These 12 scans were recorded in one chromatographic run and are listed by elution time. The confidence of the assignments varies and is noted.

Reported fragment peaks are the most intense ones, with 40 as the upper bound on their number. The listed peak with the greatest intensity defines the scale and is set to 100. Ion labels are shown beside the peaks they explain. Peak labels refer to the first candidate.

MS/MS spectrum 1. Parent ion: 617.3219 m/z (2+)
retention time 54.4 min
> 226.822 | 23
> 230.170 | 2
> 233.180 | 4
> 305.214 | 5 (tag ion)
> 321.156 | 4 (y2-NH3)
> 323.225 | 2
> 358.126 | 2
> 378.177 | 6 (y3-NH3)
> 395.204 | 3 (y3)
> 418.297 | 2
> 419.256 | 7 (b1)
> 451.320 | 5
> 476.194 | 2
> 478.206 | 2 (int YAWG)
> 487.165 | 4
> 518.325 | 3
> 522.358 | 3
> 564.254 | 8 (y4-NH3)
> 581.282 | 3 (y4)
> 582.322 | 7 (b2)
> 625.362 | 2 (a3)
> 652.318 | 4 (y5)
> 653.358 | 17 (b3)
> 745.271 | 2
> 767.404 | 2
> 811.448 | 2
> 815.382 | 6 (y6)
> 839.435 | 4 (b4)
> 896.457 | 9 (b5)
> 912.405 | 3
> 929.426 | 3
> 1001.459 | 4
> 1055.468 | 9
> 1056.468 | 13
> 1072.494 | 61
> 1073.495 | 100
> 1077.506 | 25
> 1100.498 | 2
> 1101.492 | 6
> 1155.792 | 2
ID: [TMTpro]-NYAWGYR
Match confidence: 0.99

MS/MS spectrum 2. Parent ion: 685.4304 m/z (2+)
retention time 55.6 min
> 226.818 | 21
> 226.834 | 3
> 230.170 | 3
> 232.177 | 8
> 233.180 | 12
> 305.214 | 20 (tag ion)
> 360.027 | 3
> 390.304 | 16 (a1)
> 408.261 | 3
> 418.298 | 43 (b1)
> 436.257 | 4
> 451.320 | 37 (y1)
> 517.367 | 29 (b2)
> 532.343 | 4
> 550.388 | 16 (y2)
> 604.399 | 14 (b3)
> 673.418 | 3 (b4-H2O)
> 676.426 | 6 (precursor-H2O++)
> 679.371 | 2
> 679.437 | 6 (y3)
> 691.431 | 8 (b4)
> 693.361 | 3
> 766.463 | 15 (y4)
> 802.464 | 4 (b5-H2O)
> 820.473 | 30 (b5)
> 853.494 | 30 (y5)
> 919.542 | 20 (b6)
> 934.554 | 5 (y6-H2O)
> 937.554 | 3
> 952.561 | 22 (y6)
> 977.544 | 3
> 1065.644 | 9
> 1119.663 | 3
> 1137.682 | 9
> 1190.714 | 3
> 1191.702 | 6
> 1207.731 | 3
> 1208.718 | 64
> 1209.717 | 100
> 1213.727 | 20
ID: [TMTpro]-LVSSEVK[TMTpro]
Match confidence: 0.99

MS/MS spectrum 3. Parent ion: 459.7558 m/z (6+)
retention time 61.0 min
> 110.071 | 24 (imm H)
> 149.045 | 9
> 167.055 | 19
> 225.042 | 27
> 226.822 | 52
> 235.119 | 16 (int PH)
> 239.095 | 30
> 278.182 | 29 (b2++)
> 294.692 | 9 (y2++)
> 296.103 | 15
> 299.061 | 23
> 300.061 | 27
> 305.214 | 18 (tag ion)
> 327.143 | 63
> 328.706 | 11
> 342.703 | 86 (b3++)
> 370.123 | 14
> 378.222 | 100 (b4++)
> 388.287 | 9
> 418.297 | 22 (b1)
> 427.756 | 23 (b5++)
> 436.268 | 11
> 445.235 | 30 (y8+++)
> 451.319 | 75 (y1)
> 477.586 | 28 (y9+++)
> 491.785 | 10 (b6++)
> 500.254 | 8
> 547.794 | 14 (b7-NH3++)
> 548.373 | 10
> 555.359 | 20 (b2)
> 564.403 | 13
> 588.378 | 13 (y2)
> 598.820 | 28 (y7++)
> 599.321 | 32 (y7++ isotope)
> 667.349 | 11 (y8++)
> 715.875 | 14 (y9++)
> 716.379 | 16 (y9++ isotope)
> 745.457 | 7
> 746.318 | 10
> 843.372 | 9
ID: [TMTpro]-LHEAVQEIVPHLNEHDHK[TMTpro]
Match confidence: 0.99

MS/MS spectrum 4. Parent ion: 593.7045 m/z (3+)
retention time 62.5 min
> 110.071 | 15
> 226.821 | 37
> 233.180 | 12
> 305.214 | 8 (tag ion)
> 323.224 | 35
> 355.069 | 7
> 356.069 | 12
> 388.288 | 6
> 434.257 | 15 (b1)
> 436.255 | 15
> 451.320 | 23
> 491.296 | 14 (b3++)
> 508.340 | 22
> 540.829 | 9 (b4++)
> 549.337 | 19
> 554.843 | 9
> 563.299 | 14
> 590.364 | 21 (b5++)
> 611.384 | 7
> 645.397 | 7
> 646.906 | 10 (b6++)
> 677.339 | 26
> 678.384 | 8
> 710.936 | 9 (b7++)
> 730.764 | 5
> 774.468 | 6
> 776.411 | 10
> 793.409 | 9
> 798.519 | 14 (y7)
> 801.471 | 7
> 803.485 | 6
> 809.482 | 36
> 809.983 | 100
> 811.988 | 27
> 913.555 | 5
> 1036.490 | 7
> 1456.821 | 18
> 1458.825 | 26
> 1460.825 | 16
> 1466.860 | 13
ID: [TMTpro]-EK[TMTpro]DVVLQIAR
Match confidence: 0.90

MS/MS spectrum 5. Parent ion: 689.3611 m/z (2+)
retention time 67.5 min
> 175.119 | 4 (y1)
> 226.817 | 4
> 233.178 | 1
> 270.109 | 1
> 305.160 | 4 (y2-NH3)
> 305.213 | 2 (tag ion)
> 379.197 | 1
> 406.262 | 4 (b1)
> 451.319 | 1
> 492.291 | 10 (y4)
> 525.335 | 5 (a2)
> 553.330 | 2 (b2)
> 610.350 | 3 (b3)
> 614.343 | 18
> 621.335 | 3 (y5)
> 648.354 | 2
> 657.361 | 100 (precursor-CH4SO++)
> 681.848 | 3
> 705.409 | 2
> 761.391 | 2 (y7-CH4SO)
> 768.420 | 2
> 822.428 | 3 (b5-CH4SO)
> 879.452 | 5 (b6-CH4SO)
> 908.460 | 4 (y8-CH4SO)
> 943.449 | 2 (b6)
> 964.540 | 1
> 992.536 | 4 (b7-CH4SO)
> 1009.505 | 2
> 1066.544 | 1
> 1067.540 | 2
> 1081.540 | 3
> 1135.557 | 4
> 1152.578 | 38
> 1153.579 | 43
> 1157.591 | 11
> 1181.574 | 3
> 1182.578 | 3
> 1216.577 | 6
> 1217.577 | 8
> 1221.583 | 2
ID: [TMTpro]-TFGM[Oxidation]EGLFR
Match confidence: 0.90

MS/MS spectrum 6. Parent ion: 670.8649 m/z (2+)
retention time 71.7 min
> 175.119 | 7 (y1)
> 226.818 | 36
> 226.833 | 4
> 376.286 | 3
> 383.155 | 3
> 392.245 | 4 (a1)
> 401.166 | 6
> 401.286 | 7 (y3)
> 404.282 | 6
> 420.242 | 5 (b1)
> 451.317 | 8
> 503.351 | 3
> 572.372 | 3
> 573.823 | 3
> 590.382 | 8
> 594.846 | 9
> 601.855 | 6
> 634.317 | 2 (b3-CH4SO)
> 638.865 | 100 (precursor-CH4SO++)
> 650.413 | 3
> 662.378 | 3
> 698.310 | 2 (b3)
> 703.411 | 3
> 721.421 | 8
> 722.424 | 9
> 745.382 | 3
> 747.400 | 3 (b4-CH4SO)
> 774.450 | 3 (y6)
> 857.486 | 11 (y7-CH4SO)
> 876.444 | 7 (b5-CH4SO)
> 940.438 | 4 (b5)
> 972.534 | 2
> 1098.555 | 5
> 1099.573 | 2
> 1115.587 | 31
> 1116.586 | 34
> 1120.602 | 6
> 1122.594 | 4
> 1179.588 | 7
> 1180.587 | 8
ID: [TMTpro]-DM[Oxidation]MIEILR
Match confidence: 0.80
Other contenders: [TMTpro]-DMM[Oxidation]IEILR 0.05
Positional isomers that this scan does not fully resolve.

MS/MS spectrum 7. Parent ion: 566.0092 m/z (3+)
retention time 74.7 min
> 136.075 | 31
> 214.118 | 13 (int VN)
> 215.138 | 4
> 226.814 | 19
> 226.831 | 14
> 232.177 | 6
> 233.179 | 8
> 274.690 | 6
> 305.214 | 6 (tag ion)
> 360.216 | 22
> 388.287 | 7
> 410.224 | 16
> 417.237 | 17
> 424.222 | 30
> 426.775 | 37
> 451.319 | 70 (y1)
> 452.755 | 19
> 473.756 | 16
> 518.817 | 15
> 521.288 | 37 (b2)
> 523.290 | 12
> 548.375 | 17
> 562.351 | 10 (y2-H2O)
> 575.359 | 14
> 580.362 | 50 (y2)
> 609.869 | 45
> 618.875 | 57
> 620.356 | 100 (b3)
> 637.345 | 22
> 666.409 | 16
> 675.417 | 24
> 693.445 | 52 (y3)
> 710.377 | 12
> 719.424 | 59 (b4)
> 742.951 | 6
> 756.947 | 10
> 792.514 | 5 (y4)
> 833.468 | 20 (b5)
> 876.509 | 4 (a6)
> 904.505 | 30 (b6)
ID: [TMTpro]-TDVVNAVLEK[TMTpro]
Match confidence: 0.99

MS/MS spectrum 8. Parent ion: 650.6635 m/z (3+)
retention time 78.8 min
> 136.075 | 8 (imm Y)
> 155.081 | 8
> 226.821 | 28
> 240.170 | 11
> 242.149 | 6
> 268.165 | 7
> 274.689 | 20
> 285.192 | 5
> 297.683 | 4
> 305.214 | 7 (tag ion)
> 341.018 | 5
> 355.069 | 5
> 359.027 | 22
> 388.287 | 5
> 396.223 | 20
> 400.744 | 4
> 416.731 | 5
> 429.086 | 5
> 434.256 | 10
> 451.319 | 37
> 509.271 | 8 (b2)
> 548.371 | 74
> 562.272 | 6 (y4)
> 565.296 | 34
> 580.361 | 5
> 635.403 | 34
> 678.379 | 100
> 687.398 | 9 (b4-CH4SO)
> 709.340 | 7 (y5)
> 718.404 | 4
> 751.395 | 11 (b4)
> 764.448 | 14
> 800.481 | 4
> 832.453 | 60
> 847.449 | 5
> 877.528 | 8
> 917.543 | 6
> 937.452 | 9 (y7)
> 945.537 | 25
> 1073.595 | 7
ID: [TMTpro]-M[Oxidation]GLEYVDIFYSHR
Match confidence: 0.90
Probable second peptide in the scan: [TMTpro]-EMLPGIQLESPK[TMTpro], 3+, precursor 650.71. Ions: 451.319: y1, 548.371: y2, 565.296: b2, 635.403: y3, 678.379: b3, 764.448: y4, 832.453: b5, 877.528: y5, 945.537: b6, 1073.595: b7

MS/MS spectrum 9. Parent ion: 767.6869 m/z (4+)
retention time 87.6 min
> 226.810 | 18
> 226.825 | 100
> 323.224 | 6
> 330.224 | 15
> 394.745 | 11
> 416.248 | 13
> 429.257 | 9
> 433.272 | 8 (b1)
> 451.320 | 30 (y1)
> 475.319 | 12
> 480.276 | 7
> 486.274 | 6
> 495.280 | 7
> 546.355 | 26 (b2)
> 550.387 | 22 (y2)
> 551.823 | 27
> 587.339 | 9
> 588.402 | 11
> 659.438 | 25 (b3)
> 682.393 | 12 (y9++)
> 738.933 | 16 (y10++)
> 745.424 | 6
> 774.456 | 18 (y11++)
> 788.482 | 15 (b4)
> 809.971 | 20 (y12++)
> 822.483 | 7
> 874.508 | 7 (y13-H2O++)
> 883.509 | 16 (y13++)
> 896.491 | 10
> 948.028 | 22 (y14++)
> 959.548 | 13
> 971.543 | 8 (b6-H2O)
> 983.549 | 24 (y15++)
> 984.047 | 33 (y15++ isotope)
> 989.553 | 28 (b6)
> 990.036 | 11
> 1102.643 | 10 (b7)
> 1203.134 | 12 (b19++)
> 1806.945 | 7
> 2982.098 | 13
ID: [TMTpro]-QLLESNIAEFAALQATREDIVK[TMTpro]
Match confidence: 0.99

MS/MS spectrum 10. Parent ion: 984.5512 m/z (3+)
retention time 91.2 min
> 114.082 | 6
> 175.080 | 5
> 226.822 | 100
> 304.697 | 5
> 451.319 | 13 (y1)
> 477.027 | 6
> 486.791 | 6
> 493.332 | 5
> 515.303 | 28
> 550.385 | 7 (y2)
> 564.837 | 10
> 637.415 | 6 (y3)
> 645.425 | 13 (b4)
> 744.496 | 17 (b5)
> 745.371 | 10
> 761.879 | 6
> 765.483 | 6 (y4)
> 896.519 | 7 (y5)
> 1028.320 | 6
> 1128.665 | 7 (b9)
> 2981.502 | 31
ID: [TMTpro]-VAAVVNNGVVLESDVDGLMQSVK[TMTpro]
Match confidence: 0.90

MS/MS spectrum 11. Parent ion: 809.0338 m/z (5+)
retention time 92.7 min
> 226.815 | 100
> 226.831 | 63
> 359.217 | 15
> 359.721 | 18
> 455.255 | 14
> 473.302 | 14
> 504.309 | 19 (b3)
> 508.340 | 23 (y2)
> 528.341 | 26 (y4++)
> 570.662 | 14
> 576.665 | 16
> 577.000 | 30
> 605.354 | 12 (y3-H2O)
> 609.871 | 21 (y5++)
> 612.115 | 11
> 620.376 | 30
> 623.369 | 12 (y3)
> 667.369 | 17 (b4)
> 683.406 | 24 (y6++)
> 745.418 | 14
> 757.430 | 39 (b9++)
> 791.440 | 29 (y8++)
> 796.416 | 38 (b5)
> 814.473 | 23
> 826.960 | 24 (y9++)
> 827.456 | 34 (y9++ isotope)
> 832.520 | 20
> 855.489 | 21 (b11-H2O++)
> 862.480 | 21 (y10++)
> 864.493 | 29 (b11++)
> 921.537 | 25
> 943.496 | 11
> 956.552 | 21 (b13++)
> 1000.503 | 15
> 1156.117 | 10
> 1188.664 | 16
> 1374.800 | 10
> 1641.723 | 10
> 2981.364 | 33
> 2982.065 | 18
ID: [TMTpro]-AAGYELGK[TMTpro]DITLAMDC[Carbamidomethyl]AASEFYK[TMTpro]DGK[TMTpro]
Match confidence: 0.99

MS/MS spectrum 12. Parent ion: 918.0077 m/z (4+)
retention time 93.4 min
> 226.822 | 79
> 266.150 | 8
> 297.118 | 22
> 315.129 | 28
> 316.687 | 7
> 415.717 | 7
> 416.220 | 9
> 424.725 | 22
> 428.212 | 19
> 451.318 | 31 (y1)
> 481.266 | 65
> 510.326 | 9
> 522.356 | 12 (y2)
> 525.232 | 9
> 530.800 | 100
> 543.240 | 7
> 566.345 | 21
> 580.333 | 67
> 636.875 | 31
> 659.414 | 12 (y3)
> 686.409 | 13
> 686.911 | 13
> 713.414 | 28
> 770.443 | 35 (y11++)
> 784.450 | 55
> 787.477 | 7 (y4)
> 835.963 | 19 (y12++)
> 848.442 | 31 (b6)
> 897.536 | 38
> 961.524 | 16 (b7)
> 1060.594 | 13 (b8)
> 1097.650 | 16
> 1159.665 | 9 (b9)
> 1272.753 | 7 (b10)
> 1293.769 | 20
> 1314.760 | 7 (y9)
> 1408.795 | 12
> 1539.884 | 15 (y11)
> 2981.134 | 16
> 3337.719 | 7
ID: [TMTpro]-GAQATDIVVLVVAADDGVMPQTIEAIQHAK[TMTpro]
Match confidence: 0.90

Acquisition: The proteins underwent trypsin digestion. Instrument: Orbitrap Fusion Lumos.